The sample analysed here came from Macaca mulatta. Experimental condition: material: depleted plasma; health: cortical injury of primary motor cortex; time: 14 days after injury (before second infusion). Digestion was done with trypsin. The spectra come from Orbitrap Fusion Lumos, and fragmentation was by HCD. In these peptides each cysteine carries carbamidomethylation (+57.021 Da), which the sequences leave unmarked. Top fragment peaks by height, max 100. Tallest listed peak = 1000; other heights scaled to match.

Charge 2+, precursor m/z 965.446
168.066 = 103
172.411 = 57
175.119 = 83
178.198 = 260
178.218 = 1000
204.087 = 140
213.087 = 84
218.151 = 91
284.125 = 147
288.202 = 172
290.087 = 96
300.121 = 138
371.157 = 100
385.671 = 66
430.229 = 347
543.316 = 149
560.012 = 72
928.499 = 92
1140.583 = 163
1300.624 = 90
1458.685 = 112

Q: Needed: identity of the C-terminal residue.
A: Lysine, K.

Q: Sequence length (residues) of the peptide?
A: Peptide length = 19 residues.

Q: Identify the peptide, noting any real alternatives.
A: SPDATTGCPDVQASLPDAK (99%)

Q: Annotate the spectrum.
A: 218.151 = y2 | 430.229 = y4 | 543.316 = y5 | 928.499 = y9 | 1140.583 = y11 | 1300.624 = y12 | 1458.685 = y14 | 300.121 = b3 | 371.157 = b4 | 284.125 = internal PDA

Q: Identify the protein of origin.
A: Peptidoglycan recognition protein 2 (PGLYRP2, F6YYJ9), residues 189 to 207 (not unique: other genes encoding it, 1).

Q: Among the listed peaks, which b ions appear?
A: b3 and b4.

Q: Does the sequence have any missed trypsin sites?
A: None.